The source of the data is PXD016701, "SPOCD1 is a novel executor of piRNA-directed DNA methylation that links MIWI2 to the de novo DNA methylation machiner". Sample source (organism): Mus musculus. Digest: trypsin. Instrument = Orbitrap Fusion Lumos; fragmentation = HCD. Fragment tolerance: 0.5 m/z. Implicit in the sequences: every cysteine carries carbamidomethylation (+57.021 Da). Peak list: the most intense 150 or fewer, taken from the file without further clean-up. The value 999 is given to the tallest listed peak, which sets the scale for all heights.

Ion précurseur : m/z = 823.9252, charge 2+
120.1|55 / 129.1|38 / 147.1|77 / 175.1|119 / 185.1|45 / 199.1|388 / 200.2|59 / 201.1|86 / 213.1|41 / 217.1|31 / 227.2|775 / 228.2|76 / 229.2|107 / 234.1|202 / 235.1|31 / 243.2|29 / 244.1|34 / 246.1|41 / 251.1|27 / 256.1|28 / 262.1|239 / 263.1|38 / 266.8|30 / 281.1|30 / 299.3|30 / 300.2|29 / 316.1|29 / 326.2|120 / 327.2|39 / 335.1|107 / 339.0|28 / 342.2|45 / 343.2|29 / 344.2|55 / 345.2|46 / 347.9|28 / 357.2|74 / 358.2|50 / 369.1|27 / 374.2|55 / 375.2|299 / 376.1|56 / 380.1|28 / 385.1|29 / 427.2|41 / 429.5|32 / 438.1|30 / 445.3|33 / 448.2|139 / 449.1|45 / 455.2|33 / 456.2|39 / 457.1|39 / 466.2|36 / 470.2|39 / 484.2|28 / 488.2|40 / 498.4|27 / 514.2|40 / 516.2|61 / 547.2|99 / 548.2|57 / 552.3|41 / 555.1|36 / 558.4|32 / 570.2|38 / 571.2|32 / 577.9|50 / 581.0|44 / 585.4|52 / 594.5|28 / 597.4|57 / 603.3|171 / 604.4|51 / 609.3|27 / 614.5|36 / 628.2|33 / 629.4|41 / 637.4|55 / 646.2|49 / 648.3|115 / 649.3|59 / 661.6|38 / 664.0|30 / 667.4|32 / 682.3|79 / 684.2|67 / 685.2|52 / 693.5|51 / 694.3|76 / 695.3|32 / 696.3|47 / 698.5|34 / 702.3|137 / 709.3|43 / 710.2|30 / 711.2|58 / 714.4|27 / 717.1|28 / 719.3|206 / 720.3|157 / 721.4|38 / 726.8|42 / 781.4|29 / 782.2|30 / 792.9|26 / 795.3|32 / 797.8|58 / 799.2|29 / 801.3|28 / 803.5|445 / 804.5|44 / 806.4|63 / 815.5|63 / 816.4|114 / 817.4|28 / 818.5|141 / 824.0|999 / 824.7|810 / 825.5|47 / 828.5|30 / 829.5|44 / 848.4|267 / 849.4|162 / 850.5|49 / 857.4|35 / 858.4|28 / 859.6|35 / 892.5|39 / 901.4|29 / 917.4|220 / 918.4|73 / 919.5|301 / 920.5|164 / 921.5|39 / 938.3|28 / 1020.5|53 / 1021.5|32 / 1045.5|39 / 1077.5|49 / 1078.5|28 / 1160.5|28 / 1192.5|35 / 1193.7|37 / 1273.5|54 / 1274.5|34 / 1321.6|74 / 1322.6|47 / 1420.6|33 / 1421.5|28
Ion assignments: [(175.1, "y1"), (335.1, "y2"), (448.2, "y3"), (547.2, "y4"), (648.3, "y5"), (719.3, "y6"), (848.4, "y7"), (919.5, "y8"), (1020.5, "y9"), (1077.5, "y10"), (1192.5, "y11"), (1321.6, "y12"), (1420.6, "y13"), (227.2, "b2"), (326.2, "b3"), (455.2, "b4"), (570.2, "b5"), (702.3, "y6-NH3"), (901.4, "y8-H2O"), (552.3, "b5-H2O"), (609.3, "b6-H2O"), (781.4, "b8-H2O"), (199.1, "a2"), (427.2, "a4"), (449.1, "y3 iso1"), (649.3, "y5 iso1"), (849.4, "y7 iso1"), (920.5, "y8 iso1"), (1021.5, "y9 iso1"), (1078.5, "y10 iso1"), (1322.6, "y12 iso1"), (1421.5, "y13 iso1")]
Candidate: LLVEDGTAEATVICR (0.99)
Modifications: only the fixed ones | Formula: C69H119N19O25S | Precursor error: +0.8 ppm | Backbone bonds with an ion: 13 of 14 | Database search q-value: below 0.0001 | From protein: CST complex subunit CTC1 (Ctc1, Q5SUQ9) | Residues: 1070-1084 | Taxon: Mus musculus | Neutral mass: 1645.836 Da